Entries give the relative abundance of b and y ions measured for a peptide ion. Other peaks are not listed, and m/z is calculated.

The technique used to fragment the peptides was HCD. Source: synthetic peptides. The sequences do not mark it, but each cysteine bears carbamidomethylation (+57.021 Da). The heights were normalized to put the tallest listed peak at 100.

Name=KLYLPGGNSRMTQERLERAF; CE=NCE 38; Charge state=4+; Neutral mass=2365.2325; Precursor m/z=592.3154
616.976:100 <y16^3>
709.025:59 <y18^3>
746.720:35 <y19^3>
654.671:30 <y17^3>
924.960:24 <y16^2>
166.086:10 <y1>
396.230:6 <y6^2>
242.186:5 <b2>
635.351:5 <y5>
640.824:4 <y10^2>
393.224:4 <y3>
518.334:4 <b4>
981.502:4 <y17^2>
876.434:4 <y15^2>
584.625:3 <y15^3>
405.250:3 <b3>
522.267:3 <y4>
237.123:2 <y2>
575.304:1 <y9^2>

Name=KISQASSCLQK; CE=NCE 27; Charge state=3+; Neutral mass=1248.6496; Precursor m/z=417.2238
635.318:100 <y5>
722.350:72 <y6>
457.277:61 <b4>
548.286:46 <y4>
528.314:40 <b5>
388.255:26 <y3>
147.113:25 <y1>
275.171:18 <y2>
229.142:12 <b4^2>
793.387:11 <y7>
329.218:10 <b3>
318.163:9 <y5^2>
308.177:9 <b6^2>
242.186:9 <b2>
361.679:7 <y6^2>
264.661:6 <b5^2>
862.409:6 <b8>
274.647:5 <y4^2>
615.346:5 <b6>
702.378:4 <b7>
561.285:2 <y10^2>
552.279:2 <b10^2>

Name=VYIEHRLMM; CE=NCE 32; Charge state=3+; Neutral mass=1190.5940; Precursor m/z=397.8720
816.385:100 <y6>
687.343:67 <y5>
344.175:16 <y5^2>
929.470:15 <y7>
150.058:14 <y1>
550.284:14 <y4>
465.238:13 <y7^2>
546.770:9 <y8^2>
408.696:7 <y6^2>
281.099:5 <y2>
263.139:5 <b2>
456.259:2 <b7^2>

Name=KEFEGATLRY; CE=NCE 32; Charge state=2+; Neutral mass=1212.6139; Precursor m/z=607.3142
956.484:100 <y8>
680.373:69 <y6>
1085.526:59 <y9>
809.415:41 <y7>
258.145:15 <b2>
552.314:11 <y4>
623.351:9 <y5>
405.211:9 <y7^2>
405.213:9 <b3>
516.777:7 <b9^2>
451.266:5 <y3>
338.182:5 <y2>
534.256:4 <b4>
182.081:2 <y1>
662.314:2 <b6>
763.362:1 <b7>
876.446:1 <b8>
591.277:1 <b5>
478.745:1 <y8^2>

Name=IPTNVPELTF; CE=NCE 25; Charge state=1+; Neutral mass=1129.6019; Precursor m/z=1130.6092
525.303:100 <b5>
606.313:76 <y5>
864.483:27 <b8>
751.398:16 <b7>
426.235:14 <b4>
965.530:14 <b9>
1017.525:9 <y9>
705.382:8 <y6>
622.356:2 <b6>
819.425:2 <y7>
380.218:2 <y3>
211.144:2 <b2>
312.192:1 <b3>
920.472:1 <y8>
509.261:1 <y4>
267.134:1 <y2>

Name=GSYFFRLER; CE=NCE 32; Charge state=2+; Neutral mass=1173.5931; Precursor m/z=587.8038
175.119:100 <y1>
1000.489:61 <b8>
308.124:21 <b3>
417.246:20 <y3>
758.362:14 <b6>
515.777:14 <y7^2>
145.061:9 <b2>
304.162:8 <y2>
434.245:8 <y6^2>
559.293:7 <y8^2>
455.193:6 <b4>
720.415:5 <y5>
871.446:5 <b7>
867.484:5 <y6>
360.711:4 <y5^2>
602.261:1 <b5>
287.177:1 <y4^2>

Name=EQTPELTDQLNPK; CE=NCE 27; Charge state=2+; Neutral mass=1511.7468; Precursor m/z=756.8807
1154.605:100 <y10>
577.806:67 <y10^2>
815.426:32 <y7>
928.510:26 <y8>
258.108:25 <b2>
628.330:25 <y11^2>
244.166:24 <y2>
1255.653:23 <y11>
359.156:13 <b3>
358.208:12 <y3>
714.378:12 <y6>
1057.552:11 <y9>
599.351:8 <y5>
471.293:3 <y4>
147.113:2 <y1>
692.359:1 <y12^2>
698.336:1 <b6>
1269.596:1 <b11>
585.251:1 <b5>

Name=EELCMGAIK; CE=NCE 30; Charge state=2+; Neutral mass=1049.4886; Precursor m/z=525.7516
679.327:100 <y6>
519.296:67 <y5>
792.411:64 <y7>
388.255:49 <y4>
147.113:25 <y1>
396.709:24 <y7^2>
259.092:24 <b2>
260.197:15 <y2>
340.167:11 <y6^2>
331.234:6 <y3>
921.453:5 <y8>
372.177:2 <b3>

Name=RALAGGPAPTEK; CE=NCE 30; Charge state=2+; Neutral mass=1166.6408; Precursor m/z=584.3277
694.399:100 <b8>
474.256:48 <y4>
1021.543:27 <b11>
147.113:18 <y1>
892.500:17 <b10>
276.155:14 <y2>
526.310:14 <b6>
312.185:8 <b7^2>
347.703:5 <b8^2>
377.203:5 <y3>
756.389:4 <y8>
412.267:3 <b4>
642.346:3 <y6>
396.230:3 <b9^2>
1011.547:3 <y11>
469.288:3 <b5>
623.362:3 <b7>
446.754:2 <b10^2>
827.426:2 <y9>
699.367:2 <y7>
545.293:2 <y5>
341.230:2 <b3>
940.510:2 <y10>
511.275:1 <b11^2>
791.452:1 <b9>
228.146:1 <b2>
263.658:1 <b6^2>

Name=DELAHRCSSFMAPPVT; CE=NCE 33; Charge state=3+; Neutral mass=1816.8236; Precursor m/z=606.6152
703.303:100 <b12^2>
667.784:56 <b11^2>
602.264:35 <b10^2>
120.066:31 <y1>
413.239:7 <y4>
528.730:7 <b9^2>
110.071:7 <imm(H)>
751.829:6 <b13^2>
245.077:5 <b2>
1405.599:4 <b12>
316.187:3 <y3>
358.161:3 <b3>
849.417:2 <y8>
800.356:1 <b14^2>
219.134:1 <y2>
429.198:1 <b4>
1203.521:1 <b10>

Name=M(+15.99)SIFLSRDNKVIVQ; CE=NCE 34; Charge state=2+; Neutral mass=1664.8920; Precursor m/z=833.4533
348.159:100 <b3>
235.075:89 <b2>
654.342:85 <b11^2>
147.076:82 <y1>
246.145:67 <y2>
710.884:24 <b12^2>
604.808:22 <b10^2>
1318.748:22 <y11>
1307.678:20 <b11>
1080.514:17 <b9>
495.227:17 <b4>
1208.609:16 <b10>
1058.595:14 <y9>
966.471:13 <b8>
1171.679:12 <y10>
1420.762:10 <b12>
359.229:7 <y3>
760.419:6 <b13^2>
1431.832:5 <y12>
851.444:5 <b7>
1519.830:3 <b13>
695.343:3 <b6>